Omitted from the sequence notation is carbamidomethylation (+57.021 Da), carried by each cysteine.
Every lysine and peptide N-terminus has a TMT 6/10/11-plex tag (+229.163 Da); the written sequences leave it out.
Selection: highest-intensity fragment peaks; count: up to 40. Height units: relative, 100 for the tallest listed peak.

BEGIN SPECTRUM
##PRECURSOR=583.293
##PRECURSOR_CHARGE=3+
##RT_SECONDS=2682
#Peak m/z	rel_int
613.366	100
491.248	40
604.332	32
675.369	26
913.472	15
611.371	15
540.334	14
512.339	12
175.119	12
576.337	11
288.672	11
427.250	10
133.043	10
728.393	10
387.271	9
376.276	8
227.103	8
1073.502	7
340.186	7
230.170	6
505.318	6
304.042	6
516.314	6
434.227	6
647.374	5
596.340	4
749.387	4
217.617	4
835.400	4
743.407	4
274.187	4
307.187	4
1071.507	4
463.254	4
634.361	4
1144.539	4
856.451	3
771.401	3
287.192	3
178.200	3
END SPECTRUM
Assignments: 133.04 immonium C(cam) | 175.12 y1 | 227.10 int PE | 230.17 whole tag | 274.19 y2 | 287.19 b1 | 307.19 y5²⁺ | 340.19 int PEL | 387.27 y3 | 427.25 b3-CH4SO | 434.23 b2 | 463.25 a3 | 491.25 b3 | 516.31 y4 | 540.33 b4-CH4SO | 576.34 a4 | 596.34 y5-NH3 | 604.33 b4 | 611.37 b5-CH4SO | 613.37 y5 | 647.37 a5 | 675.37 b5 | 728.39 y6 | 771.40 b6-CH4SO | 835.40 b6 | 856.45 y7 | 913.47 y8 | 1071.51 b9-CH4SO | 1073.50 y9 | 1144.54 y10
Call: GM[+15.9949]GLACGQDPELVR
Match probability: 99%
Formula: C69[13C]4H123N20[15N]O24S2
Theoretical neutral mass: 1746.8596 Da
Backbone bonds with an ion: 13 of 13
Protein match: Dihydropyrimidine dehydrogenase [NADP(+)] (Dpyd, Q8CHR6)
Measured neutral mass: 1746.857 Da
Order not fixed by the main ion series: none

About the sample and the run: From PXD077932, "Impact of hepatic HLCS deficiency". Material from Mus musculus was analysed. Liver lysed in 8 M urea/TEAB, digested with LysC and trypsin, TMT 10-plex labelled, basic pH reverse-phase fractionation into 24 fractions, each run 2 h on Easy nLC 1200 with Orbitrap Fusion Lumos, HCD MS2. Sample details: run type: fraction series; material: liver; genotype: Hlcs floxed; time: 24 h fasted; tmt mix: eGFP-injected control and iCre-injected Hlcs liver knockout; fraction: 24. The peptides result from digestion with trypsin. The instrument was Orbitrap Fusion Lumos, and the fragmentation method was HCD.